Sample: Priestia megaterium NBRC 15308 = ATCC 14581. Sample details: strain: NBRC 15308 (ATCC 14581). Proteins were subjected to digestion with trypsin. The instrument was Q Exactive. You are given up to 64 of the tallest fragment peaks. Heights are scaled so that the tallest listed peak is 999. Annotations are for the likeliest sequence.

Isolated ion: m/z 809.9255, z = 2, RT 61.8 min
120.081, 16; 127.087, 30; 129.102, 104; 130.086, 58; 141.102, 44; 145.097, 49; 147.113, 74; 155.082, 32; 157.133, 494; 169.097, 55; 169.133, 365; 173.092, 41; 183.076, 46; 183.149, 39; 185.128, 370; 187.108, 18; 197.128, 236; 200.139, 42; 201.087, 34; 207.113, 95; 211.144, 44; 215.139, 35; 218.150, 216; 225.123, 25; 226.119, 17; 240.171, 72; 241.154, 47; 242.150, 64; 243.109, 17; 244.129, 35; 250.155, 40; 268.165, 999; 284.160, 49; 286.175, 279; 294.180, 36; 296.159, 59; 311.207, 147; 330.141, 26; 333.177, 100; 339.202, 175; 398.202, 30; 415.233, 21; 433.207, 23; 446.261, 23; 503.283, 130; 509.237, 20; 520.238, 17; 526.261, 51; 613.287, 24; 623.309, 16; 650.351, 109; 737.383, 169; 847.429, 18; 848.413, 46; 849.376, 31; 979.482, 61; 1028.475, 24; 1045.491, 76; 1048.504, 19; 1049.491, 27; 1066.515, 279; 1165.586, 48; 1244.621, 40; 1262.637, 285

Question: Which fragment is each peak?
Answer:
  147.113 y1 +K
  218.150 y2 +A
  333.177 y3 +D
  446.261 y4 +L
  503.283 y5 +G
  650.351 y6 +F
  737.383 y7 +S
  979.482 y9 +NQ
  1066.515 y10 +S
  1165.586 y11 +V
  1262.637 y12 +P
  185.128 b2 +AL
  286.175 b3 +T
  129.102 y1-H2O
  130.086 y1-NH3
  200.139 y2-H2O
  847.429 y8-H2O
  848.413 y8-NH3
  1048.504 y10-H2O
  1049.491 y10-NH3
  1244.621 y12-H2O
  623.309 y12-NH3 2+
  268.165 b3-H2O
  339.202 b4-H2O
  157.133 a2
  141.102 internal AP-CO
  145.097 internal TA-CO
  155.082 internal TA-H2O
  169.097 internal AP
  169.133 internal PV-CO
  173.092 internal TA
  187.108 internal VS
  197.128 internal PV
  215.139 internal LT
  243.109 internal NQ
  284.160 internal PVS
  330.141 internal SNQ
  398.202 internal PVSN
  433.207 internal FGLD
  526.261 internal PVSNQ
  120.081 F immonium

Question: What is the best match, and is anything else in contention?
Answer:
1. ALTAPVSNQSFGLDAK (prob. 99%)

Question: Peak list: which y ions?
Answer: y1, y2, y3, y4, y5, y6, y7, y9, y10, y11 and y12.

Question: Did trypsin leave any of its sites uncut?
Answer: Missed sites: 0.

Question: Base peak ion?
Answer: The peak at m/z 268.165 is assigned to b3-H2O, which represents the first 3 residues (ALT), charge 1+ after loss of water.

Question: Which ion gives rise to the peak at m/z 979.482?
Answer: The m/z 979.482 peak is y9, meaning the last 9 residues (NQSFGLDAK), charge 1+.